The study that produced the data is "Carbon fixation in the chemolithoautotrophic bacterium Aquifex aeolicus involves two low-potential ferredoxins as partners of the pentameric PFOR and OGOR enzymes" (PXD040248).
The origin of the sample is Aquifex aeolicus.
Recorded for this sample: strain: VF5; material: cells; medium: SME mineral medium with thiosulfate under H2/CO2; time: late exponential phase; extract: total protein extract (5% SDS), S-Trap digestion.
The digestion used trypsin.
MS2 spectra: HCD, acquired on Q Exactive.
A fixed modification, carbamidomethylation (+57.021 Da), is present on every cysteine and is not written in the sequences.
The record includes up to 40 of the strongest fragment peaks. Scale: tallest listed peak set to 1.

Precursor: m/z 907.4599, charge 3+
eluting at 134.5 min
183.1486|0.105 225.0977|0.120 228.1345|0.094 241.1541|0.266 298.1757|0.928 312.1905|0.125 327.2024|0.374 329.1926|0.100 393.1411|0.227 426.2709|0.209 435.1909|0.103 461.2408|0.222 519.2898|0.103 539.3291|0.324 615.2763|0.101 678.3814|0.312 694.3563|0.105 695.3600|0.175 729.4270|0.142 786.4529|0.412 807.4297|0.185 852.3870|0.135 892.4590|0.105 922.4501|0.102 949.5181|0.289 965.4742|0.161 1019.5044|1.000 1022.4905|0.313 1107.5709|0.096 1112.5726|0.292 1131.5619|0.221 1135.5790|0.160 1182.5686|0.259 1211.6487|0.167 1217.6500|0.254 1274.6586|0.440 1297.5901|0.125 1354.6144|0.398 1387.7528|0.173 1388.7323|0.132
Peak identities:
* 225.0977 = b2
* 298.1757 = internal-PSL
* 519.2898 = y4
* 729.4270 = y6
* 786.4529 = y7
* 852.3870 = b8
* 949.5181 = y8
* 965.4742 = b9
* 1022.4905 = b10
* 1112.5726 = y9
* 1135.5790 = b11
* 1211.6487 = y10
Possible sequences:
* SHPSLSENIGIASSEVYYGPISWVK | fairly high
Molecular formula: C124H186N30O39 | Monoisotopic mass: 2719.3493 Da | Precursor error: +3.1 ppm | Matched intensity: 34% | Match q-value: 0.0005 | Organism: Aquifex aeolicus | Measured neutral mass: 2719.358 Da | Termini: one end was not made by the enzyme | Residues the ladder does not order: S1-H2, P3-N8, A12-E15, P20-I21, S22-K25